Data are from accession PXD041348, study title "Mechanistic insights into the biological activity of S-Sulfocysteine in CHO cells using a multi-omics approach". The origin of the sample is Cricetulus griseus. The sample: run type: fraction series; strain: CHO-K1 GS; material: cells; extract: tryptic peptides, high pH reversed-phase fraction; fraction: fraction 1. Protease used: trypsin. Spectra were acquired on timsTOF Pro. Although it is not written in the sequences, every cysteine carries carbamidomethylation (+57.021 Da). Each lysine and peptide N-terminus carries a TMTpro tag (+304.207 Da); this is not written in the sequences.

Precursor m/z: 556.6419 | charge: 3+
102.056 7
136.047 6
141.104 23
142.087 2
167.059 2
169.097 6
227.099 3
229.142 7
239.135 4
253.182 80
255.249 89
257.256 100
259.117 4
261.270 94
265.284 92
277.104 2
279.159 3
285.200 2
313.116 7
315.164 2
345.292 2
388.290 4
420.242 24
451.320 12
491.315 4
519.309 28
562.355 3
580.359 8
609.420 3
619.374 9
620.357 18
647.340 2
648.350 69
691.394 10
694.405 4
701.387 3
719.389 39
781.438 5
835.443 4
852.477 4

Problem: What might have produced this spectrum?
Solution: DVEAPASNEK 99%

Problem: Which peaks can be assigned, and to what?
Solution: Imm-E (102.056); b1 (420.242); y1 (451.320); a2 (491.315); b2 (519.309); y2-H2O (562.355); y2 (580.359); a3 (620.357); b3 (648.350); a4 (691.394); y3 (694.405); b4 (719.389); y4 (781.438); y5-NH3 (835.443); y5 (852.477)

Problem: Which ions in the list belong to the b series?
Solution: b1, b2, b3 and b4.

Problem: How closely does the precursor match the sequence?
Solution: Against the calculated m/z of 556.6414, the error is +0.9 ppm.

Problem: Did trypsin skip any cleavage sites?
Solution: Missed cleavages: none.